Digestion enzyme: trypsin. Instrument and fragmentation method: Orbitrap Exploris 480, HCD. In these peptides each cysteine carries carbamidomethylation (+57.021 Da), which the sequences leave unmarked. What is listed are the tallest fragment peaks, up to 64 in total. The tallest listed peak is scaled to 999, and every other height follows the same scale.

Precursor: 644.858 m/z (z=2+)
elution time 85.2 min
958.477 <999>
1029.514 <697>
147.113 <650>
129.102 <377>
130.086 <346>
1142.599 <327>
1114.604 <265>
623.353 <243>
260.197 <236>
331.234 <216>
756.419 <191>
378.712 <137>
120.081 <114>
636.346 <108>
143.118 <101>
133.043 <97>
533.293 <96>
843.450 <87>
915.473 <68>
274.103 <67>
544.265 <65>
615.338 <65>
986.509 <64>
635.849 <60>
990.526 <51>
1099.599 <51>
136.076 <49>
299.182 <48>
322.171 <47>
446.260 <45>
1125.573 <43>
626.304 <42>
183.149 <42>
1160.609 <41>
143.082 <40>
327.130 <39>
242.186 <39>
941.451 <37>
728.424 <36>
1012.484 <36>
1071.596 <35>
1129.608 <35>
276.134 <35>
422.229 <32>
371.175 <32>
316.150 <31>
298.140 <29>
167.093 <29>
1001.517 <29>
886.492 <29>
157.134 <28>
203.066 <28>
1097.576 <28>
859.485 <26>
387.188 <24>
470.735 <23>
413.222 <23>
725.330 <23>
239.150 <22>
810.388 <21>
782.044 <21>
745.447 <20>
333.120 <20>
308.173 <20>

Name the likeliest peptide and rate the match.
[+43.0058]-VRMNVLSDALK 0.85

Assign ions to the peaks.
129.10 [y1-H2O], 130.09 [y1-NH3], 143.08 [b1], 147.11 [y1], 203.07 [internal-SD], 242.19 [y2-H2O], 260.20 [y2], 274.10 [internal-SDA], 298.14 [internal-LSD-H2O], 299.18 [b2], 316.15 [internal-LSD], 322.17 [b5 2+], 331.23 [y3], 378.71 [b6 2+], 387.19 [internal-LSDA], 413.22 [b7-H2O 2+], 422.23 [b7 2+], 446.26 [y4], 470.74 [b8-H2O 2+], 533.29 [y5], 544.27 [b4], 626.30 [b5-NH3], 635.85 [p-H2O 2+], 636.35 [p-NH3 2+], 728.42 [y7-NH3], 745.45 [y7], 756.42 [b6], 843.45 [b7], 859.49 [y8], 941.45 [b8-NH3], 958.48 [b8], 990.53 [y9], 1001.52 [a9], 1012.48 [b9-NH3], 1029.51 [b9], 1114.60 [a10], 1125.57 [b10-NH3], 1129.61 [y10-NH3], 1142.60 [b10]

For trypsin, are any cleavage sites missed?
Yes, 1: after R2.

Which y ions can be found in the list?
y1, y2, y3, y4, y5, y7, y8 and y9.

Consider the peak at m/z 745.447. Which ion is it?
The ion y7 gives the peak at m/z 745.447; it corresponds to the last 7 residues (VLSDALK), charge 1+.

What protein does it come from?
40S ribosomal protein S15Aa (LOC113507148, A0A7E5WY71), residues 2 to 12.